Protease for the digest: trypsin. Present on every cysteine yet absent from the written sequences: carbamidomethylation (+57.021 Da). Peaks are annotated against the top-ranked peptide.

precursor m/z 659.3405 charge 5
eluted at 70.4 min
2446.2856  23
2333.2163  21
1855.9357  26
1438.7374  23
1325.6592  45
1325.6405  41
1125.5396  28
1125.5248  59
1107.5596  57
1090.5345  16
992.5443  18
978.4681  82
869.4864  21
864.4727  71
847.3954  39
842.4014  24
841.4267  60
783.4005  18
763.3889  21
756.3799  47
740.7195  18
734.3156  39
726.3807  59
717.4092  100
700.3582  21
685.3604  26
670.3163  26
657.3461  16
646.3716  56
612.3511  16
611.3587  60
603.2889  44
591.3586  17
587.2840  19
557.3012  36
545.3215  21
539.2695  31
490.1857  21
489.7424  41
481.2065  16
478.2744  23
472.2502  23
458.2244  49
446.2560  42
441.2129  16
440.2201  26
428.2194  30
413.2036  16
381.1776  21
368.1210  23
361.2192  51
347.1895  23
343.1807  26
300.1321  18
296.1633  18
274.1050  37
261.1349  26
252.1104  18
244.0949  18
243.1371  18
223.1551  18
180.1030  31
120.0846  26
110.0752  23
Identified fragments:
y3 361.22
internal HDD 368.12
b5 472.25
internal ILNH 478.27
y8^2 489.74
b6 587.28
y5 611.36
b7-CH4SO 670.32
y6 726.38
b7 734.32
y19^3 740.72
y13^2 763.39
b8-CH4SO 783.40
y7 841.43
b8 847.40
y8 978.47
y9 1125.54
y11 1325.66
y12 1438.74
y16 1855.94
y20 2333.22
y21 2446.29
Call: LMGGLDM(ox)LILNHITQTSLSLFHDDIHSVR 60%; alternatively LM(ox)GGLDMLILNHITQTSLSLFHDDIHSVR 35%
These differ only in where the modification sits.
Observed mass: 3291.666 Da